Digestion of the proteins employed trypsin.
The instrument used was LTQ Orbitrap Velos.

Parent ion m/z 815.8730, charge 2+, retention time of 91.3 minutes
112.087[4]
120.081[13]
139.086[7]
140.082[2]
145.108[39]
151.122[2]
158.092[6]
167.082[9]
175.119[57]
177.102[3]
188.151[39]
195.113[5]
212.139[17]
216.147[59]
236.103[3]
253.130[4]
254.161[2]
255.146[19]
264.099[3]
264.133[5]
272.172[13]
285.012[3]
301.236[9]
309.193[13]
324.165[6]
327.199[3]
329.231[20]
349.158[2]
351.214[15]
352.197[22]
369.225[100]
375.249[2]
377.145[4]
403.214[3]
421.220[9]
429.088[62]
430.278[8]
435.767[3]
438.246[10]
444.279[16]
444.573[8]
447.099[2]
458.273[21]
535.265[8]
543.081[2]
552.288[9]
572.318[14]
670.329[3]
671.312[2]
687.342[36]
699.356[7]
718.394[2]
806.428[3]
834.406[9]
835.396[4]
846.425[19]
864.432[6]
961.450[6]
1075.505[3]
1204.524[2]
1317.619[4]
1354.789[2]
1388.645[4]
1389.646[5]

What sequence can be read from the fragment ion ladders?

The precursor at m/z 815.8730 with charge 2+ has a neutral mass of 1629.731 Da.

y series, C-terminal end first, starting from the mass of water plus a proton (19.018):
y1 175.119: +156.101 = R
y2 272.172: +97.053 = P
y3 369.225: +97.053 = P
Between the last y ion and the whole peptide (MH+): 1261.51 = residues left unassigned

b series, reading in from the N-terminus, initial value a proton (1.007):
b1 216.147: +215.140 = A with the terminal +144.10
b2 329.231: +113.084 = L/I
b3 458.273: +129.042 = E
b4 572.318: +114.045 = N
b5 687.342: +115.024 = D
b6 834.406: +147.064 = F

Given the precursor mass, the b ion at 834.406 and the y ion at 369.225 break bonds that are 428.12 apart: residues left unassigned

Combined: (itraq4)-ALENDF{428.12}PPR. These steps give only the mass of each gap. Leu and Ile weigh the same, so both are written L.

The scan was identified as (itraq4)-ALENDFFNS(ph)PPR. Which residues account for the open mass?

The gap of 428.12 is FNS(ph), calculated 428.110.
The whole peptide comes to 1629.731 Da, against 1629.731 measured.

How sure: 99%
Peak labels: y1 at 175.12, y2 at 272.17, y3 at 369.23, b1 at 216.15, b2 at 329.23, b3 at 458.27, b4 at 572.32, b5 at 687.34, b6 at 834.41, y1-NH3 at 158.09, y2-H2O at 254.16, y2-NH3 at 255.15, y3-H2O at 351.21, y3-NH3 at 352.20, y4-H3PO4 at 438.25, y5-H3PO4 at 552.29, y6-H3PO4 at 699.36, y7-H3PO4 at 846.43, y8-H3PO4 at 961.45, y9-H3PO4 at 1075.51, y11-H3PO4 at 1317.62, a1 at 188.15, a2 at 301.24, a3 at 430.28, a6 at 806.43, internal PP at 195.11, internal NDF at 377.15, Imm-R-NH3 at 112.09, Imm-F at 120.08, intact tag at 145.11, b6 13C at 835.40